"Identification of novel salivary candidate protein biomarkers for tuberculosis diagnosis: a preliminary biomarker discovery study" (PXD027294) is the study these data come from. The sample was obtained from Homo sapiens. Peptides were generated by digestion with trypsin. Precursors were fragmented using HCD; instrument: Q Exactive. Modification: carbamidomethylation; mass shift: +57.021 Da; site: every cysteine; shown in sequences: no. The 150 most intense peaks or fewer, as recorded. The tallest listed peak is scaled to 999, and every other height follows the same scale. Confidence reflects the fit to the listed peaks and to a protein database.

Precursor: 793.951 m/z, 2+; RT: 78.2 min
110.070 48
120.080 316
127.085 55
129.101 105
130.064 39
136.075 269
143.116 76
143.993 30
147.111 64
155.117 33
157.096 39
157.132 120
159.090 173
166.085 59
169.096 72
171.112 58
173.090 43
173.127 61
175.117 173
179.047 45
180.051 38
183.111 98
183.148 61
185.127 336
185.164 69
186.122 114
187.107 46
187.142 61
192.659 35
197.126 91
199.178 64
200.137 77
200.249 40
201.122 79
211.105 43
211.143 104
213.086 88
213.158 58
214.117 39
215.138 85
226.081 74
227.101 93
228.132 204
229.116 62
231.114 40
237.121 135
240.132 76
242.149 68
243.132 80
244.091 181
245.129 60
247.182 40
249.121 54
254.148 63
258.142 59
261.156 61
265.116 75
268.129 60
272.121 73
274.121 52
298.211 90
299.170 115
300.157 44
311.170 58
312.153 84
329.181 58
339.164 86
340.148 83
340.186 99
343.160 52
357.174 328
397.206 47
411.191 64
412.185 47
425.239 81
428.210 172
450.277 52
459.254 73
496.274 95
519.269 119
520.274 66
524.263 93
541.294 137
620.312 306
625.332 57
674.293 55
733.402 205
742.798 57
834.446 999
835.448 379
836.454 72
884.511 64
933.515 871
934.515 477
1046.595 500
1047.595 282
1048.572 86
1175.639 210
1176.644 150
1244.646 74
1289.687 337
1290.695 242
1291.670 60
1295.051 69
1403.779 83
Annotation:
y1: 175.12
y4: 519.27
y5: 620.31
y6: 733.40
y7: 834.45
y8: 933.52
y9: 1046.60
y10: 1175.64
y11: 1289.69
b2: 185.13
b3: 298.21
b5: 541.29
b5-NH3: 524.26
a2: 157.13
int VT-CO: 173.13
int VT-H2O: 183.11
int LV-CO: 185.16
int TL-CO: 187.14
int TL-H2O: 197.13
int LN-CO: 200.14
int VT: 201.12
int LV: 213.16
int TL: 215.14
int NE-H2O: 226.08
int LN: 228.13
int EL: 243.13
int NE: 244.09
int CL: 274.12
int ALN: 299.17
int LNE-H2O: 339.16
int LNE: 357.17
int ALNE: 428.21
y4 isotope: 520.27
y7 isotope: 835.45
y7 2nd isotope: 836.45
y8 isotope: 934.52
y9 isotope: 1047.60
y10 isotope: 1176.64
y11 isotope: 1290.70
Assignment: LALNELVTLTCLAR (99%)
Calculated mass: 1585.8862 Da; Backbone bonds with an ion: 10 of 13; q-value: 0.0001; Measured neutral mass: 1585.887 Da; Peptide ends: one end was not made by the enzyme; Residues the ladder does not order: L1-A2, C11-A13